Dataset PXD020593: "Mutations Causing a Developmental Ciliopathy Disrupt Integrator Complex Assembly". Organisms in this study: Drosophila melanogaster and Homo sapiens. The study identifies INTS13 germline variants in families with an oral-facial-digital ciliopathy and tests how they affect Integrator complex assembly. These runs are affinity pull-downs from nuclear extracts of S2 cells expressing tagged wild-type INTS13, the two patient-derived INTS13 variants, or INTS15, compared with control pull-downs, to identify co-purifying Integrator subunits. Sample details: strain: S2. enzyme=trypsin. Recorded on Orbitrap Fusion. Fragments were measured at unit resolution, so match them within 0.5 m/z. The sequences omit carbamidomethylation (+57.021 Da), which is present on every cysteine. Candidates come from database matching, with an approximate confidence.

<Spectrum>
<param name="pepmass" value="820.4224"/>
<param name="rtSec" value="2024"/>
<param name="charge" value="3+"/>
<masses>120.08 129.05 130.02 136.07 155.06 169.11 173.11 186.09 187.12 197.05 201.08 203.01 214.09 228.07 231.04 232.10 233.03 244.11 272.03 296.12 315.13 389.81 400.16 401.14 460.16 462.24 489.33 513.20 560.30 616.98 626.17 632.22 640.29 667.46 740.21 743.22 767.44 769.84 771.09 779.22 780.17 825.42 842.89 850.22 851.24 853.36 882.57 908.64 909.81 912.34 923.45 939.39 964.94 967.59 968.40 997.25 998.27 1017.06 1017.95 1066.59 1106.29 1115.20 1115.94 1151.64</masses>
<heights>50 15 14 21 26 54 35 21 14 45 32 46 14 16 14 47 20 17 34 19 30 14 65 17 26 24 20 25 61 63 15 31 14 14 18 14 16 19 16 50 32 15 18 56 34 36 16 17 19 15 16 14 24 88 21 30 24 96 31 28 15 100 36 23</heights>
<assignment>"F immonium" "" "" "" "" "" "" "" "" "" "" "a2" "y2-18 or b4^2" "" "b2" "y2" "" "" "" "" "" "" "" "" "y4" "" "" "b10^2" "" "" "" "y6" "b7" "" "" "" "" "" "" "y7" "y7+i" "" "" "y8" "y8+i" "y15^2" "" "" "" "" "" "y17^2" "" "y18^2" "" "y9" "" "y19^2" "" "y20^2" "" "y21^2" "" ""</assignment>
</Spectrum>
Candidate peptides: {"VMPVVGGDRNPLNLFAFGDIDGR": 0.99}
Modified residues: none | Elemental formula: C109H171N31O32S | Theoretical neutral mass: 2458.2427 Da | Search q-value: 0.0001 | Taxon: Drosophila melanogaster | Precursor neutral mass: 2458.245 Da | Order taken from the database: V1-M2, R9-N10, P11-L14, G18-D19, I20-D21, G22-R23